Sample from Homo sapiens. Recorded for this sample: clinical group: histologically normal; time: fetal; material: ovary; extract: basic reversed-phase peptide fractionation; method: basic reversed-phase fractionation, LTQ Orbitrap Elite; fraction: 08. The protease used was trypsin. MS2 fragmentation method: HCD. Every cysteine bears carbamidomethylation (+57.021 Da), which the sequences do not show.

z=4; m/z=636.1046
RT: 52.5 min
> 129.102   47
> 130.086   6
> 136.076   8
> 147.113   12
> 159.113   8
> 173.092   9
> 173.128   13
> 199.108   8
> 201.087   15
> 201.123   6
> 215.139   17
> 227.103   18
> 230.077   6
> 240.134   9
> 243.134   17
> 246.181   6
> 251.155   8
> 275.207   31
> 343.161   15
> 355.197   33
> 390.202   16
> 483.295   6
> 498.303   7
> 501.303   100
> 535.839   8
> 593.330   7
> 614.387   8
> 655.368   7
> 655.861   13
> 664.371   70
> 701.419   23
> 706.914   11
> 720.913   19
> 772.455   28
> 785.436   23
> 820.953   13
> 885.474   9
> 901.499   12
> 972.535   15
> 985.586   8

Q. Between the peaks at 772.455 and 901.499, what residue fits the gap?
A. The gap equals 129.044 and corresponds to glutamate (E), which has a residue mass of 129.043.

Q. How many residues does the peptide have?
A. It has 22 residues.

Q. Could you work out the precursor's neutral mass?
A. 2540.389 Da; that is (m/z − 1.00728) times 4.

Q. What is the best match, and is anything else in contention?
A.
1. ELVRKPYVLNDLEAEASLPEKK (firm)

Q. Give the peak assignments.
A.
- y1-18, 129.102
- y1-17, 130.086
- Imm-Y, 136.076
- y1, 147.113
- internal EA-28, 173.092
- internal SL-28, 173.128
- internal PE-28, 199.108
- internal EA, 201.087
- internal SL, 201.123
- a2, 215.139
- internal PE, 227.103
- internal ND, 230.077
- b2, 243.134
- y4(2+), 251.155
- y2, 275.207
- internal LND, 343.161
- internal PEK, 355.197
- y4-18, 483.295
- b4, 498.303
- y4, 501.303
- y5, 614.387
- b11-18(2+), 655.368
- b11-17(2+), 655.861
- b11(2+), 664.371
- y6, 701.419
- b12(2+), 720.913
- y7, 772.455
- b13(2+), 785.436
- b14(2+), 820.953
- b15(2+), 885.474
- y8, 901.499
- y9, 972.535
- b8, 985.586

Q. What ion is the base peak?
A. The m/z 501.303 peak is y4, meaning the last 4 residues (PEKK), charge 1+.

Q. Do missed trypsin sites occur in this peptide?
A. Count: 2. Location: after R4 and K21.

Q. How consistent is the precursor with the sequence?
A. m/z calculated: 636.1035. Resulting error: +1.7 ppm.

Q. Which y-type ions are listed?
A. y1, y2, y4, y5, y6, y7, y8 and y9.